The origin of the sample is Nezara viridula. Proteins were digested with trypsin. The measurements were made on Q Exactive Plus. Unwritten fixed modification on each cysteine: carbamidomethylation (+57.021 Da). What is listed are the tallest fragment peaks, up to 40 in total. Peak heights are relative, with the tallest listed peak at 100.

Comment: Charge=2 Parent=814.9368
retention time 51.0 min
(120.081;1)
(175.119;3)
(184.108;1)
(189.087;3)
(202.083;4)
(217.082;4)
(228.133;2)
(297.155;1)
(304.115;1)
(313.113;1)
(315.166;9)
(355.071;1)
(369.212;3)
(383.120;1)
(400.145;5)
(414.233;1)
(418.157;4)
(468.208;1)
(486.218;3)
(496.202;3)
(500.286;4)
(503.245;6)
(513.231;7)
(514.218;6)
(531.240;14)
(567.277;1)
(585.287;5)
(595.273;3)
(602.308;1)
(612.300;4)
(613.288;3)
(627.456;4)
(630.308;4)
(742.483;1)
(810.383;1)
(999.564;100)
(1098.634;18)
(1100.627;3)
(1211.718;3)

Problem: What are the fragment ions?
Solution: y1 175.12, y5 627.46, y6 742.48, y8 999.56, y8^2 500.29, y9 1098.63, y10 1211.72, b2 217.08, b3 304.12, b4 418.16, b5 531.24, b6 630.31, b4-H2O 400.15, b5-H2O 513.23, b5-NH3 514.22, b6-H2O 612.30, b6-NH3 613.29, a2 189.09, a5 503.25, internal SN 202.08, internal NL 228.13, internal SNL-H2O 297.16, internal SNL 315.17, internal SNLV 414.23

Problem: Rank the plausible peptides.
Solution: SESNLVPCDILLLR
ID confidence: confident, 99%

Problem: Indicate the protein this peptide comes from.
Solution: Cation-transporting ATPase (NEZAVI_LOCUS261, A0A9P0H1E2), residues 281 to 294.

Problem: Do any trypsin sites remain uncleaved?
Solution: Missed sites: 0.

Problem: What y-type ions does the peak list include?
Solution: y1, y5, y6, y8, y9 and y10.